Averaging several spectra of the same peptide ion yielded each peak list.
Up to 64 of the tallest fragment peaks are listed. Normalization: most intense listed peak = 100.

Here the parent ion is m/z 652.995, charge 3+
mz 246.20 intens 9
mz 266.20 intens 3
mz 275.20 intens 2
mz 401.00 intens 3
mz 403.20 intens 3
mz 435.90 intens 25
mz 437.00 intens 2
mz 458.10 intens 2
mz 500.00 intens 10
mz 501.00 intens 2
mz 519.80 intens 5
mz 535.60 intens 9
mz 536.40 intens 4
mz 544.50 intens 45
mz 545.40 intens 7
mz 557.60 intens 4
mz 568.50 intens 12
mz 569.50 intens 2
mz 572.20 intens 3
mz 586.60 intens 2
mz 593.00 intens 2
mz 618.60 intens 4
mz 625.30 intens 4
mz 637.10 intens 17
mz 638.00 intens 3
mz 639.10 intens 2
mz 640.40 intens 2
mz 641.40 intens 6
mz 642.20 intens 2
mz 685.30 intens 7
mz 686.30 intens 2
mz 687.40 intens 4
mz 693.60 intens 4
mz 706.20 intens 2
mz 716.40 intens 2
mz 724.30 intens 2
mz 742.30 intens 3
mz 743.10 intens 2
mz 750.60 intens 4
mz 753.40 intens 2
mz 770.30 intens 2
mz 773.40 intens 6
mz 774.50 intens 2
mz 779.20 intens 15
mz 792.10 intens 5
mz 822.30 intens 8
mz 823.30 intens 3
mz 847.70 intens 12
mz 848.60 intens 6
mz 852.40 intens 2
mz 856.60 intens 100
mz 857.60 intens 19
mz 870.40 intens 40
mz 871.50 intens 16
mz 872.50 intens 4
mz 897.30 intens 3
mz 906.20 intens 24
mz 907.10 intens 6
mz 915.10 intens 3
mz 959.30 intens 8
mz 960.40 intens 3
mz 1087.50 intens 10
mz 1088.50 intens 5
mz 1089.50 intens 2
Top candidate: C[+39.9949]GSLGNIHHKPGGGQVEVK [99%]
Calculated monoisotopic mass: 1955.9636 Da
Matched intensity: 76%
Bonds covered: 13 of 18
Protein: Microtubule-associated protein tau (Mapt, P19332)
Fragment matches: y2+ = 246.20, y7+ = 716.40, y8+ = 773.40, y9+ = 870.40, y9++ = 435.90, y10++ = 500.00, y11++ = 568.50, y12++ = 637.10, y13++ = 693.60, y14++ = 750.60, y15++ = 779.20, b5+ = 458.10, b6+ = 572.20, b7+ = 685.30, b8+ = 822.30, b10+ = 1087.50, b10++ = 544.50, b15++ = 742.30, b16++ = 792.10, b17++ = 856.60, b18++ = 906.20, y9-H2O+ = 852.40, b10-H2O++ or b10-NH3++ = 535.60, b17-H2O++ or b17-NH3++ = 847.70, b7+ M+1 = 686.30, y8+ M+1 = 774.50, b8+ M+1 = 823.30, y9+ M+1 = 871.50, b10+ M+1 = 1088.50

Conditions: The sample comes from Rattus norvegicus. Fragmentation was done with CID. Low-resolution MS/MS; allow 0.5 m/z on fragment masses.